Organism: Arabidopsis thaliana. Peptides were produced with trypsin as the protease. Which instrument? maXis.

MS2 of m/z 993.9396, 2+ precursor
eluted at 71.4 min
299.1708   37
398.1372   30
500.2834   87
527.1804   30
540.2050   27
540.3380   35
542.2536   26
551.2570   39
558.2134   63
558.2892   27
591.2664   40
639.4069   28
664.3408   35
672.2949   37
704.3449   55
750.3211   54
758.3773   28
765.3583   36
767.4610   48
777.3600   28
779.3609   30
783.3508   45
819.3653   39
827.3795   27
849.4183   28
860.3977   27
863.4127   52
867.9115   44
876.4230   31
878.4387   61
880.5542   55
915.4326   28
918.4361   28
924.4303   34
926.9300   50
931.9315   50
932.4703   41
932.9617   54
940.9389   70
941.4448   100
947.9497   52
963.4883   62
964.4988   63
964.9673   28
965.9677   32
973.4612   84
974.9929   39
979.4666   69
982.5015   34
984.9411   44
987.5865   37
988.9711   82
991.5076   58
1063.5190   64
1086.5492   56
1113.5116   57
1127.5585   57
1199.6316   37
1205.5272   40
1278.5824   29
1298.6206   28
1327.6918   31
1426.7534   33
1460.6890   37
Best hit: M[Oxidation]SYEDFAYFILAEEDK
P(correct): 0.90
Alternative assignments: nothing close
Calculated mass: 1985.8605 Da
Precursor error: +2.1 ppm
Intensity explained: 11%
Backbone bonds with an ion: 6 of 15
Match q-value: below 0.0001
Measured neutral mass: 1985.865 Da
Order not shown by the fragments: M1-Y3, D5-A7, F9-I10, A12-K16
What each peak is: 964.4988: y8, 1127.5585: y9, 704.3449: y6, 591.2664: y5, 1460.6890: y12, 398.1372: b3, 527.1804: b4